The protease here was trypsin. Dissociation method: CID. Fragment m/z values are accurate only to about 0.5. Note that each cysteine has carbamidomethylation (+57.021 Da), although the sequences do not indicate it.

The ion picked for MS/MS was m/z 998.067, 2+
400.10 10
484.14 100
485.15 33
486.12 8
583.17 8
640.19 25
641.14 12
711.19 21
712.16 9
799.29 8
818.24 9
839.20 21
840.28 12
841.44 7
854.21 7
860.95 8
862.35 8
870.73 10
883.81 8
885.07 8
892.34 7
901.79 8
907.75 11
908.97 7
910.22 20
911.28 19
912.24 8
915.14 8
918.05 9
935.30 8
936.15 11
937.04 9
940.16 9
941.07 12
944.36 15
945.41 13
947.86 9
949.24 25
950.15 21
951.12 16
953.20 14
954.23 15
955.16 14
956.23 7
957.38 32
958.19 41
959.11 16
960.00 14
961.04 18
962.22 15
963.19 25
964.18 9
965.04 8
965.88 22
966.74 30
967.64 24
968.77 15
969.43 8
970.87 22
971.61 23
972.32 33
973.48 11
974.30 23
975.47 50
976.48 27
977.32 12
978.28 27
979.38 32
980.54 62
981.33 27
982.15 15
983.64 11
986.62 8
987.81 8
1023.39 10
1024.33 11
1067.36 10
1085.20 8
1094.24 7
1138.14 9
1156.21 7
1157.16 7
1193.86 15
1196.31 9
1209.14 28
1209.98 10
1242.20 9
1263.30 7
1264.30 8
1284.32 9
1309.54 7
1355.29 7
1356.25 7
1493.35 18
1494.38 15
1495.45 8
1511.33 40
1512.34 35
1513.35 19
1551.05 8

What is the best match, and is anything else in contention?
TVAITDQATALAQAGVPVIR
Estimated confidence: near certain, 99%
Other contenders: none

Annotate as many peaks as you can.
| m/z | ion |
|---|---|
| 484.14 | y4 |
| 640.19 | y6 |
| 839.20 | y8 |
| 910.22 | y9 |
| 1023.39 | y10 |
| 862.35 | y17^2+ |
| 486.12 | b5 |
| 972.32 | b10 |
| 892.34 | y9-H2O |
| 954.23 | b10-H2O |
| 1067.36 | b11-H2O |
| 944.36 | a10 |
| 583.17 | y5 or b6-H2O |
| 711.19 | b7-H2O or y7 |
| 485.15 | y4 iso1 |
| 641.14 | y6 iso1 |
| 840.28 | y8 iso1 |
| 973.48 | b10 iso1 |

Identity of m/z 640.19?
The ion y6 accounts for m/z 640.19: the last 6 residues (GVPVIR), charge 1+.

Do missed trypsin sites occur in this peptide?
There are none.

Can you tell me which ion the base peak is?
At m/z 484.14: y4, corresponding to the last 4 residues (PVIR), charge 1+.